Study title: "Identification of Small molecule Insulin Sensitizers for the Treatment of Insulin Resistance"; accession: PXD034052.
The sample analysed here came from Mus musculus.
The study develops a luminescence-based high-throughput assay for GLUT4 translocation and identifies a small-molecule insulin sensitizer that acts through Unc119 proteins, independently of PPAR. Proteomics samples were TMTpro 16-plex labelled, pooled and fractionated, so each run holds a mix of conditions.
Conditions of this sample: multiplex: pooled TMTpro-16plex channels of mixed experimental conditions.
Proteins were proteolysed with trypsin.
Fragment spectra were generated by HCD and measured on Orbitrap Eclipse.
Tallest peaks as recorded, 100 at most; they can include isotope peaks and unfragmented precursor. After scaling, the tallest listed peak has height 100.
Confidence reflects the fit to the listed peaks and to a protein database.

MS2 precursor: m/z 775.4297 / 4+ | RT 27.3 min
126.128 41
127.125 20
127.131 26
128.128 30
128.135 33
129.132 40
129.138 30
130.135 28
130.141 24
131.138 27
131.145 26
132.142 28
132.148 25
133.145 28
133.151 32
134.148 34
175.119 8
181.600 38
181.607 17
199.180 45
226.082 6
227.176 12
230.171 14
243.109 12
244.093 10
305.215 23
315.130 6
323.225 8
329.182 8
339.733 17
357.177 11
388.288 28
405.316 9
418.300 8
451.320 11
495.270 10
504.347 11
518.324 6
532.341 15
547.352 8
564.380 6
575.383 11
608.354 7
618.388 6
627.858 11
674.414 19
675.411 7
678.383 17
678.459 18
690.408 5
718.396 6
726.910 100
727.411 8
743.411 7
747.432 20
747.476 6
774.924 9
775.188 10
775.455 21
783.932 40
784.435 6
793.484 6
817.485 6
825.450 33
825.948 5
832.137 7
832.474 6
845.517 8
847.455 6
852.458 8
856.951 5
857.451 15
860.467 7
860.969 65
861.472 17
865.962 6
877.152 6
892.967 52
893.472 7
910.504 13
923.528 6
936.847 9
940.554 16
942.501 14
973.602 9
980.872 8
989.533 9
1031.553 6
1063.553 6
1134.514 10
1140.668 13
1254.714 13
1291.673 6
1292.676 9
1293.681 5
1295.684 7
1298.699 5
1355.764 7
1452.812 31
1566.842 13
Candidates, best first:
1) LIGDAAK[+304.2071]NQVAM[+15.9949]NPTNTVFDAK[+304.2071]R (99%)
PTMs: a TMTpro tag on K7, oxidation on M12 and a TMTpro tag on K22; Molecular formula: C122[13C]14H226N34[15N]4O41S; Explained intensity: 75%; Backbone bonds with an ion: 15 of 22; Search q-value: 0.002; Species: Mus musculus; Precursor neutral mass: 3097.690 Da
Assignments: {"126.128": "reporter ion", "127.125": "reporter ion", "127.131": "reporter ion", "128.128": "reporter ion", "128.135": "reporter ion", "129.132": "reporter ion", "129.138": "reporter ion", "130.135": "reporter ion", "130.141": "reporter ion", "131.138": "reporter ion", "131.145": "reporter ion", "132.142": "reporter ion", "132.148": "reporter ion", "133.145": "reporter ion", "133.151": "reporter ion", "134.148": "reporter ion", "175.119": "y1", "199.180": "a2", "227.176": "b2", "243.109": "NQ internal", "244.093": "GDA internal", "305.215": "whole tag", "315.130": "GDAA internal", "339.733": "y3(2+)", "357.177": "IGDA internal", "504.347": "AK[+304.2071] internal", "547.352": "K[+304.2071]N internal", "575.383": "AAK[+304.2071] internal", "608.354": "b9(2+)", "618.388": "AK[+304.2071]N internal", "627.858": "y8(2+)", "675.411": "K[+304.2071]NQ internal", "678.383": "y9(2+)", "678.459": "y3", "690.408": "DAAK[+304.2071] internal", "718.396": "y10-17(2+)", "726.910": "y10(2+)", "727.411": "y10(2+) 13C", "783.932": "y11(2+)", "784.435": "y11(2+) 13C", "793.484": "y4", "825.450": "y12-64(2+)", "825.948": "y12-64(2+) 13C", "857.451": "y12(2+)", "860.969": "y13-64(2+)", "861.472": "y13-64(2+) 13C", "877.152": "y18(3+)", "892.967": "y13(2+)", "893.472": "y13(2+) 13C", "910.504": "y14-64(2+)", "923.528": "y5-17", "940.554": "y5", "942.501": "y14(2+)", "973.602": "b7", "1031.553": "y16-64(2+)", "1063.553": "y16(2+)", "1140.668": "y7", "1254.714": "y8", "1355.764": "y9", "1452.812": "y10", "1566.842": "y11"}